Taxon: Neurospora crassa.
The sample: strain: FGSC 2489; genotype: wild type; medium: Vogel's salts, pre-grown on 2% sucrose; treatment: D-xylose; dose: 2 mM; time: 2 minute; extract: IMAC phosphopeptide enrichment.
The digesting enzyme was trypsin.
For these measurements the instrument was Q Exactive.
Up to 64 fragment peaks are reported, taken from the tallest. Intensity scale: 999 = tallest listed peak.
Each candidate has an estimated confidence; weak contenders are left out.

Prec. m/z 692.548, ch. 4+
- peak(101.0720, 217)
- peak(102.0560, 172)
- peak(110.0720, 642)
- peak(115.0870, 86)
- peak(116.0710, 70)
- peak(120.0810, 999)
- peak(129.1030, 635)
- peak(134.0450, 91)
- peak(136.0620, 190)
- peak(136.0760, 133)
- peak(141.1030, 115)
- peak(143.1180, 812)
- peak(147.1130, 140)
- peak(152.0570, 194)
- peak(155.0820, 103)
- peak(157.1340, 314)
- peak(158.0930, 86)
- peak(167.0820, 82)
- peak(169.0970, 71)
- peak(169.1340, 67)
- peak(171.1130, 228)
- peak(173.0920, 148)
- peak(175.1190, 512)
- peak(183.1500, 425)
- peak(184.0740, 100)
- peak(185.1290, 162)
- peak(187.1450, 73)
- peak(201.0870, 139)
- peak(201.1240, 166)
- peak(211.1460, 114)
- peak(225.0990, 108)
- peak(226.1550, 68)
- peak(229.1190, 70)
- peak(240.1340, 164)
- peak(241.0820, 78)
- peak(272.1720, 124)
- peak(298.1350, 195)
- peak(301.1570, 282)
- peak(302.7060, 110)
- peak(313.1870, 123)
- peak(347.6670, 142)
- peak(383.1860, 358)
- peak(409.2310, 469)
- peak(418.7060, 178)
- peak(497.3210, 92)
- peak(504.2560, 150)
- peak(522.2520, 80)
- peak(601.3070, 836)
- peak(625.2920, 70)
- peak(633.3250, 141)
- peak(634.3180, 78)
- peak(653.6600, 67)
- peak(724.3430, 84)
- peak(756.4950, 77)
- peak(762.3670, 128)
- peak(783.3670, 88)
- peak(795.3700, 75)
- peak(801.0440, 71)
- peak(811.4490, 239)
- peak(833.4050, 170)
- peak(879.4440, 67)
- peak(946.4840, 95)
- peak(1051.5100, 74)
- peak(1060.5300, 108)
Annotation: 101.0720: imm Q, 102.0560: imm E, 110.0720: imm H, 143.1180: a2, 158.0930: y1-NH3, 171.1130: b2, 175.1190: y1, 409.2310: y3, 504.2560: b11-H3PO4^2+, 522.2520: y9-NH3^2+, 633.3250: y5, 724.3430: b8, 762.3670: y6, 833.4050: y7, 946.4840: y8, 1060.5300: y9
Interpretation: GLGSSHGQTLS[Phospho]PGGS[Phospho]SHNLAESHPHR - 30%; else GLGSSHGQTLS[Phospho]PGGSS[Phospho]HNLAESHPHR - 20%; else GLGSSHGQT[Phospho]LS[Phospho]PGGSSHNLAESHPHR - 15%; else GLGSSHGQT[Phospho]LSPGGS[Phospho]SHNLAESHPHR - 5%
The peaks do not settle the modification site.